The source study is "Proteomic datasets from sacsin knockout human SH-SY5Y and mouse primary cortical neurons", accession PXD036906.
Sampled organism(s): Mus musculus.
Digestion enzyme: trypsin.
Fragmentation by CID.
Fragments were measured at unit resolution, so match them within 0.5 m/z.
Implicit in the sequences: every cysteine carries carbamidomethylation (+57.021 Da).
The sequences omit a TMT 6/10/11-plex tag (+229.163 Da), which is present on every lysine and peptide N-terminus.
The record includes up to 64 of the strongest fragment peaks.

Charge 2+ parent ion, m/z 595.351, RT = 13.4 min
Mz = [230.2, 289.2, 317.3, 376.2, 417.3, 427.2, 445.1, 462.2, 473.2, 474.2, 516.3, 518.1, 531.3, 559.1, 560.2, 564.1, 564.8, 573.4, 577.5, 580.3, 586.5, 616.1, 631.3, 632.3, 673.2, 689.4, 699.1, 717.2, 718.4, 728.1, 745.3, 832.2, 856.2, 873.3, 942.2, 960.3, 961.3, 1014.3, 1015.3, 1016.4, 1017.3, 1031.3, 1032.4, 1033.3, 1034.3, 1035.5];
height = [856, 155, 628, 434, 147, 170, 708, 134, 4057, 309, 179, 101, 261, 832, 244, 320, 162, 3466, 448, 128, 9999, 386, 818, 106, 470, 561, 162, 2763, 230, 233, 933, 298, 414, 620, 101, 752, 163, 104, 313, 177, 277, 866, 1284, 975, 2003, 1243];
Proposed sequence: SQNGTPK (prob. 98%)
PTMs: only the fixed ones; Molecular formula: C45[13C]8H90N12[15N]2O16; Intensity explained: 58%; Bond coverage: 6 of 6; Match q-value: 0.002; Protein: Melanoma-associated antigen D1 (Maged1, Q9QYH6); Protein's organism: Mus musculus; Precursor neutral mass: 1188.687 Da
Fragment annotation:
317.3,b1
376.2,y1
427.2,b2-H2O
445.1,b2
473.2,y2
474.2,y2+i
531.3,a3
559.1,b3
560.2,b3+i
586.5,precursor-H2O^2
616.1,b4
631.3,y4
632.3,y4+i
717.2,b5
745.3,y5
873.3,y6